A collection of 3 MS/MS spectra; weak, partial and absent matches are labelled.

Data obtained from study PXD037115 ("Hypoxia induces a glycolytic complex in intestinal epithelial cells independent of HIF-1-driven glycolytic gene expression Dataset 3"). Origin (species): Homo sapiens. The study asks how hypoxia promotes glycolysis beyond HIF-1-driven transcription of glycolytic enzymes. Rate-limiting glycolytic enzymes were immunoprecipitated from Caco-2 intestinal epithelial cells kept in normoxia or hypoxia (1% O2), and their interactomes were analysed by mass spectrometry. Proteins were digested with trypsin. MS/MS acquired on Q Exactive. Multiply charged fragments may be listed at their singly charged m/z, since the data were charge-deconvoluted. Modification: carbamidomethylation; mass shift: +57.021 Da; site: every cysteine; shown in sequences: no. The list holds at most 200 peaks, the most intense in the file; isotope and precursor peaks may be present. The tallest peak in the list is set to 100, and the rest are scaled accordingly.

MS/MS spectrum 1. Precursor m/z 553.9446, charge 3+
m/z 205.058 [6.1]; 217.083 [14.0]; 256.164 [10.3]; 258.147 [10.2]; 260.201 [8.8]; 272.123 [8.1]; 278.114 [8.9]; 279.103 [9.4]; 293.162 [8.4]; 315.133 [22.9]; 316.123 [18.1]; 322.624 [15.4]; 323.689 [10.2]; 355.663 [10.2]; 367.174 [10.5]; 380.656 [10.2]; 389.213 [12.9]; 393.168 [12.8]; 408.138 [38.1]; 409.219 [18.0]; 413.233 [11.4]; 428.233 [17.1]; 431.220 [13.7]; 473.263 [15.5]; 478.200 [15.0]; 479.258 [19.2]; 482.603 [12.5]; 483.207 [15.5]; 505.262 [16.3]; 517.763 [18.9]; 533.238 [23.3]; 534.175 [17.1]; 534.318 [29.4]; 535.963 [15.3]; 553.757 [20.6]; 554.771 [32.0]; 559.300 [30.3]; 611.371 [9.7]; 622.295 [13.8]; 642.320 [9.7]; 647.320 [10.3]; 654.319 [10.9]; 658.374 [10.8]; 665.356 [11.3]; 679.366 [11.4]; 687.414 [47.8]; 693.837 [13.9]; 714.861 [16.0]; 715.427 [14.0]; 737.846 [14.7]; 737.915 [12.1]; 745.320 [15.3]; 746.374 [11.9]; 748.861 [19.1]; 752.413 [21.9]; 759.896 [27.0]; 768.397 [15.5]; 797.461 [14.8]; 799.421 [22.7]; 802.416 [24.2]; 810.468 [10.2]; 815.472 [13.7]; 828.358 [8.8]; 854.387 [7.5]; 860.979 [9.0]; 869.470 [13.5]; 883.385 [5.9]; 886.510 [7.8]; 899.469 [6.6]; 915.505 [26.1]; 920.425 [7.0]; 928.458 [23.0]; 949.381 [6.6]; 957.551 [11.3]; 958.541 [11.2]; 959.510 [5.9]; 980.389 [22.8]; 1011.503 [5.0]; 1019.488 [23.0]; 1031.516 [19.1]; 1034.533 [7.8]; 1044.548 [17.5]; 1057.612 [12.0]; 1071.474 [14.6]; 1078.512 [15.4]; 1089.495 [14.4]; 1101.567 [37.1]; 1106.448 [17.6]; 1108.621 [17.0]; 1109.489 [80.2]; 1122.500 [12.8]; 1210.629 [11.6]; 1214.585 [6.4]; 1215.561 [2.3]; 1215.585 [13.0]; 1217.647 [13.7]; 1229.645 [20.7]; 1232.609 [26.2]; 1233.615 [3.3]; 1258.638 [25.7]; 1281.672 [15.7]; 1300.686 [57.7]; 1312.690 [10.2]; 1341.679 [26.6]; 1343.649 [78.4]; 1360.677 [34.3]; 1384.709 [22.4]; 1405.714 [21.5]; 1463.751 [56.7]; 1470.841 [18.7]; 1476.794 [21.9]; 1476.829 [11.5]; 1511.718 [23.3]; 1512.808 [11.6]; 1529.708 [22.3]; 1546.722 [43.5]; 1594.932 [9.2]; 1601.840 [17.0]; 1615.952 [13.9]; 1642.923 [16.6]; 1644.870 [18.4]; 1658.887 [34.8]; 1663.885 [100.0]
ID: LGEQMADLHLYNQK (confident)
Theoretical neutral mass: 1658.8086 Da | Bond coverage: 8 of 13 | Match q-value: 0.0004 | Measured neutral mass: 1658.812 Da
Peak annotations:
ion	m/z
y2-NH3	258.147
y3	389.213
y5	665.356
b7	745.320
y6	802.416
y7	915.505
y9	1101.567
y10-H2O	1214.585
y10-NH3	1215.585
y10	1232.609
y10 isotope	1233.615
y11-NH3	1343.649
y11	1360.677
y13-NH3	1529.708
y13	1546.722

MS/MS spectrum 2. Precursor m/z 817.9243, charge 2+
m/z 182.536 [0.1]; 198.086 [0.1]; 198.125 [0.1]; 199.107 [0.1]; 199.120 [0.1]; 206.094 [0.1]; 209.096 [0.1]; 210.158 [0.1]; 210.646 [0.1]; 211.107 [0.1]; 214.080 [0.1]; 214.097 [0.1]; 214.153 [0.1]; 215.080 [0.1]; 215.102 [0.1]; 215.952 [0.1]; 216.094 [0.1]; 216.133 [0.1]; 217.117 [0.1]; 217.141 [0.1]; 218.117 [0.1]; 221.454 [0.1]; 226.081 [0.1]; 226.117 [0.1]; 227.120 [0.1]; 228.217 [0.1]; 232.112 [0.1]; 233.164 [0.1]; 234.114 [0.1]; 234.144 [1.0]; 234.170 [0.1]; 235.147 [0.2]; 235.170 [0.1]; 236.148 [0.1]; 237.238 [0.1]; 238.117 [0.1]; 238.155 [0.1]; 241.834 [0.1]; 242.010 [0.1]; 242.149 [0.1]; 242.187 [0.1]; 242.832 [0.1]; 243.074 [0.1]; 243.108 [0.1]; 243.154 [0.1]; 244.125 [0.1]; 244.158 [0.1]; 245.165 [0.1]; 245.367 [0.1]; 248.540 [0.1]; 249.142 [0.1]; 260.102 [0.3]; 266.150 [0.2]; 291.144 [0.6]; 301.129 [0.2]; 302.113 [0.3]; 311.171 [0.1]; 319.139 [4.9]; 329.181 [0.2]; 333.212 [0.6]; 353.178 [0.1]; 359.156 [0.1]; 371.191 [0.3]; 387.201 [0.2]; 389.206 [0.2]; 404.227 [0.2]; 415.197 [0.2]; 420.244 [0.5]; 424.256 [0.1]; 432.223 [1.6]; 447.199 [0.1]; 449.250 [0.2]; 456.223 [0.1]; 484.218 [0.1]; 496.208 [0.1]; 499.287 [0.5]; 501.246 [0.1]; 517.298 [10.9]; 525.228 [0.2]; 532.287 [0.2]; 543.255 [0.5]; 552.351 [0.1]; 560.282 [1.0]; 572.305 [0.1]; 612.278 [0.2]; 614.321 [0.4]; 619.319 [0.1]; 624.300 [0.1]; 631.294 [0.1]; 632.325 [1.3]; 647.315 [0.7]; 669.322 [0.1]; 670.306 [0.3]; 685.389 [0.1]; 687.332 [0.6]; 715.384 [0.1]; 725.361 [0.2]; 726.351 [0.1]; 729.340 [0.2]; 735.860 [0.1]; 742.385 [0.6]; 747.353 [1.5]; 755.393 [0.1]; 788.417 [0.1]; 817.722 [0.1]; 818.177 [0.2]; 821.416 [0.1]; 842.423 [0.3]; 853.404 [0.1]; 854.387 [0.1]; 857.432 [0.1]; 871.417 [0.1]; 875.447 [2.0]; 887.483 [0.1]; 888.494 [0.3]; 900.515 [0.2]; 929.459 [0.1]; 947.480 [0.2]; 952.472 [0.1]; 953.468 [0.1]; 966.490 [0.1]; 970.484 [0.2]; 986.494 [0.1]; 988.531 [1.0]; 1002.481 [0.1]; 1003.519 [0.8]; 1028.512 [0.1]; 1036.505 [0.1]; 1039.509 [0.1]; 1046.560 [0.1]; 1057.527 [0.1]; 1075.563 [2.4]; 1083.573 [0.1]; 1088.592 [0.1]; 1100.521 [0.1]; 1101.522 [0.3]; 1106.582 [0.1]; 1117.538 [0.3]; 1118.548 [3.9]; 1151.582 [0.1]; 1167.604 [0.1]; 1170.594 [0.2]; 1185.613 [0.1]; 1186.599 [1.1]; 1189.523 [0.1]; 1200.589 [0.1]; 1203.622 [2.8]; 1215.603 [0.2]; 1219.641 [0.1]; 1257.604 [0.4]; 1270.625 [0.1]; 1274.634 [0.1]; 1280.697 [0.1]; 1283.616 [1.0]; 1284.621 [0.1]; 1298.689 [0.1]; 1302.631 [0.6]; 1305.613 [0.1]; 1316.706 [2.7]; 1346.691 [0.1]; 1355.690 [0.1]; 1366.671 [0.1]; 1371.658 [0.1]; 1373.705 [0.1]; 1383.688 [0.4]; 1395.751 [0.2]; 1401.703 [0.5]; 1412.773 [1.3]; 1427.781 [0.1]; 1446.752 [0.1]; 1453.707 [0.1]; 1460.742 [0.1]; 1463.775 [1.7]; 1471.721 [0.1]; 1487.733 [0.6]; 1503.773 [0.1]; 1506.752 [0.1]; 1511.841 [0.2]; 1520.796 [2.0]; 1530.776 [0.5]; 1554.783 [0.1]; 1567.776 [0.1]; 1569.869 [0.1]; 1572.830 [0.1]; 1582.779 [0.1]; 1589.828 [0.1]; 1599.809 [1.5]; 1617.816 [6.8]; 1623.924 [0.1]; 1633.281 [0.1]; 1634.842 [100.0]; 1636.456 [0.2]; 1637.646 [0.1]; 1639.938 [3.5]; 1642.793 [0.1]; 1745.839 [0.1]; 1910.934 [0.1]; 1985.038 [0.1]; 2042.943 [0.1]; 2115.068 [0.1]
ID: NGFIQSLKDDPSVSK (confident)
Theoretical neutral mass: 1633.8312 Da | Bond coverage: 13 of 14 | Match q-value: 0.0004 | Measured neutral mass: 1633.834 Da
Peak annotations:
ion	m/z
y2-H2O	216.133
y2-NH3	217.117
y2	234.144
y2 isotope	235.147
y2 2nd isotope	236.148
a3	291.144
b3-H2O	301.129
b3-NH3	302.113
int(IQS-H2O)	311.171
b3	319.139
int(IQS)	329.181
y3	333.212
int(KDD)	359.156
int(PSVS)	371.191
a4	404.227
b4-NH3	415.197
y4	420.244
b4	432.223
y5-H2O	499.287
y5	517.298
a5	532.287
b5-NH3	543.255
b5	560.282
a6	619.319
y6	632.325
b6	647.315
y7-H2O	729.340
b14-H2O^2+	735.860
b7-H2O	742.385
y7	747.353
y8-H2O	857.432
y8	875.447
b8	888.494
b9-NH3	986.494
y9	988.531
b9	1003.519
y10	1075.563
b10-NH3	1101.522
b10	1118.548
y11-H2O	1185.613
y11-NH3	1186.599
y11	1203.622
b11	1215.603
a12	1274.634
y12-H2O	1298.689
b12	1302.631
y12	1316.706
a13	1373.705
b13-H2O	1383.688
b13	1401.703
y13-NH3	1446.752
y13	1463.775
y14-NH3	1503.773
y14	1520.796
prec	1634.842

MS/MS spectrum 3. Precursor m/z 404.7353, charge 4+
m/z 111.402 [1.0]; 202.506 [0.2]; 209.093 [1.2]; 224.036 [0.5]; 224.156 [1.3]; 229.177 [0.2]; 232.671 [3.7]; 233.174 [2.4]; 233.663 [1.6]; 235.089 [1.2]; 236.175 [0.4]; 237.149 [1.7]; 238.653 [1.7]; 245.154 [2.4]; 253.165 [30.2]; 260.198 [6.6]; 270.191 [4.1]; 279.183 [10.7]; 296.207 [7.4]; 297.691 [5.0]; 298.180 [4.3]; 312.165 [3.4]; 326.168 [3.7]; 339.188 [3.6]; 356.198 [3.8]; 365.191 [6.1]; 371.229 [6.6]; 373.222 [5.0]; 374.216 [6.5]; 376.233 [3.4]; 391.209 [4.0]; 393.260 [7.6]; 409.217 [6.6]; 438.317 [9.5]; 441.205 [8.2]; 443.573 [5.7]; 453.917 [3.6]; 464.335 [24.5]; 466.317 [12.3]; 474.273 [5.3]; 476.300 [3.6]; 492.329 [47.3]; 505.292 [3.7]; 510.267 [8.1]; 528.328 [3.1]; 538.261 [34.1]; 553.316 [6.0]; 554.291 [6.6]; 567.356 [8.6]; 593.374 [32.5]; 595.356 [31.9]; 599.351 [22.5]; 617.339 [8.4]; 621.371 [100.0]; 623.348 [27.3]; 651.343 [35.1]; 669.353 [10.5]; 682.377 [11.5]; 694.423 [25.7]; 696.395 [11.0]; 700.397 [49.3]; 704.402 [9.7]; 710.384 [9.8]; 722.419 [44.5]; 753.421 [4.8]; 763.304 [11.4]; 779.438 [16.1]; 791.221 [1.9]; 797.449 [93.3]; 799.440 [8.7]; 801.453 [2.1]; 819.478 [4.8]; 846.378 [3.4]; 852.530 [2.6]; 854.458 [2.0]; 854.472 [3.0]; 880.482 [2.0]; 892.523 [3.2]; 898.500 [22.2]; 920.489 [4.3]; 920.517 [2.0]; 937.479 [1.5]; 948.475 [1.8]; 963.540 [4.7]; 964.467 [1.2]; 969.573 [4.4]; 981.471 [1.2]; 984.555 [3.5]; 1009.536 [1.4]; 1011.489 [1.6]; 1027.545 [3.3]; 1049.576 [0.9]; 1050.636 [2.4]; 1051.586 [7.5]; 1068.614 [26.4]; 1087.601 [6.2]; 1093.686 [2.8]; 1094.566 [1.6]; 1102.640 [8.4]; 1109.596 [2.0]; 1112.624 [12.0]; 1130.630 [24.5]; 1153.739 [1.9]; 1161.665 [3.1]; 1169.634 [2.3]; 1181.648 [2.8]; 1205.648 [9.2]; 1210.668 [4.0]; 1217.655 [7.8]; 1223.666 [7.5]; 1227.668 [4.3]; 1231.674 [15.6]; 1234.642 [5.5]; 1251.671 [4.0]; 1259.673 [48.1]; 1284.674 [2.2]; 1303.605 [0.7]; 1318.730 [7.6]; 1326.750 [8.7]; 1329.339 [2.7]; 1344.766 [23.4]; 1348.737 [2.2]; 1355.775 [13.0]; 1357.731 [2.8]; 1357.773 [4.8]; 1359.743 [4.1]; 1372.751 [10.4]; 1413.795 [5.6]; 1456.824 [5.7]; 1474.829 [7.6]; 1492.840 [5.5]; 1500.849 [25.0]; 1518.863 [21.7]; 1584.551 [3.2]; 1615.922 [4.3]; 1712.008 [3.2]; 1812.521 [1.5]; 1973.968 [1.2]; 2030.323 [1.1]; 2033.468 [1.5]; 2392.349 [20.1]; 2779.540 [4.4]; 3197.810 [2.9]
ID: not identified
Measured neutral mass: 1614.912 Da